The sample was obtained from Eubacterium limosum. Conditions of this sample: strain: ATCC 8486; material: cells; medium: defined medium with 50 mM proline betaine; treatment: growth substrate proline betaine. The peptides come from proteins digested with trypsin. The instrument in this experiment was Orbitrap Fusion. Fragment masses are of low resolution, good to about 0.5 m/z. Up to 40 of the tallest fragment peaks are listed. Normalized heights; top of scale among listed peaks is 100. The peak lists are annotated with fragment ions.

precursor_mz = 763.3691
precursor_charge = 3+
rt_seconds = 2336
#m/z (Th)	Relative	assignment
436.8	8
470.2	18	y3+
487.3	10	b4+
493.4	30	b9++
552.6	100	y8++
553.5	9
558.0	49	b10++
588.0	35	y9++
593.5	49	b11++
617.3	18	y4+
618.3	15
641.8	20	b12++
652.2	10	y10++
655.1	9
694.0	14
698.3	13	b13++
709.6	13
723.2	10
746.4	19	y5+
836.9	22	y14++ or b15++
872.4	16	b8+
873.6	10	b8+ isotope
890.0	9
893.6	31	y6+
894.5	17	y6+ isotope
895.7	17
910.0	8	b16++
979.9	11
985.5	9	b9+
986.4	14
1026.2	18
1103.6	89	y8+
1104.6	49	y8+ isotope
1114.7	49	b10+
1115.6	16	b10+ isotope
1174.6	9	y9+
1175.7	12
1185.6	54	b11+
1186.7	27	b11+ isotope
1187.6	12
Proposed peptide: LPFEEGQALEAPIFEFC[Carbamidomethyl]YK - 0.99
Modifications: carbamidomethylation on C17 | Chemical formula: C108H154N22O31S | Error: -0.7 ppm | Backbone bonds with an ion: 10 of 18 | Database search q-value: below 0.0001 | Residues whose order the peaks leave open: L1-E4, E5-A8, C17-K19